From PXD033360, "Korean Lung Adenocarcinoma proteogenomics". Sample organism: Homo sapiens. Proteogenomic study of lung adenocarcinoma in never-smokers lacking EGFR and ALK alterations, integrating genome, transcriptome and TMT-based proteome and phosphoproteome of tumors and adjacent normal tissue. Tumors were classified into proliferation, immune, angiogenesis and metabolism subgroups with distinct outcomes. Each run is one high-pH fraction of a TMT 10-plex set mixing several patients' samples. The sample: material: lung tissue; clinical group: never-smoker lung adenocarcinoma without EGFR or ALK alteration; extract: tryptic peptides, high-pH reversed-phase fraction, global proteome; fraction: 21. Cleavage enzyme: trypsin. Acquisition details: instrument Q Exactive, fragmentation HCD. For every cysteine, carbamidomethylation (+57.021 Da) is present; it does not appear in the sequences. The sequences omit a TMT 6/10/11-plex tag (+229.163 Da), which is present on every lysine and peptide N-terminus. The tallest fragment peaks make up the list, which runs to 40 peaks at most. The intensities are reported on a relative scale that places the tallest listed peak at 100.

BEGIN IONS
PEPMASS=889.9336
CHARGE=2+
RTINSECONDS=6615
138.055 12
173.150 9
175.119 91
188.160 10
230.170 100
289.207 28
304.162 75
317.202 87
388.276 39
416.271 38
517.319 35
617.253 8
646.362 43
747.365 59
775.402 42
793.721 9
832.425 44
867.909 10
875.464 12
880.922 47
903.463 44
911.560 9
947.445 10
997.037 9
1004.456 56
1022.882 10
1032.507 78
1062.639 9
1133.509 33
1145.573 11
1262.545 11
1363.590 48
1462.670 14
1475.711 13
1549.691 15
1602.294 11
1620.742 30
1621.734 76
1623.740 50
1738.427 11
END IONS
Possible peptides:
1. SVTEQ[Deamidated]GAELSNEER - 99%
Modifications: deamidation on Q5; Molecular formula: C69[13C]4H120N19[15N]O31; Precursor error: -0.4 ppm; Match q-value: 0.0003; Taxon: Homo sapiens; Residues the ladder does not order: L9-E12
Fragment annotation:
230.170 → cleaved tag
175.119 → y1
317.202 → b1
1032.507 → b8
304.162 → y2
747.365 → y6
1004.456 → y9
1363.590 → y12
880.922 → p-H2O 2+
903.463 → b7
832.425 → b6
646.362 → b4
775.402 → b5
388.276 → a2
416.271 → b2
517.319 → b3
1133.509 → y10
289.207 → a1
1462.670 → y13
1475.711 → b12
875.464 → a7
1262.545 → y11
947.445 → y8
617.253 → y5-NH3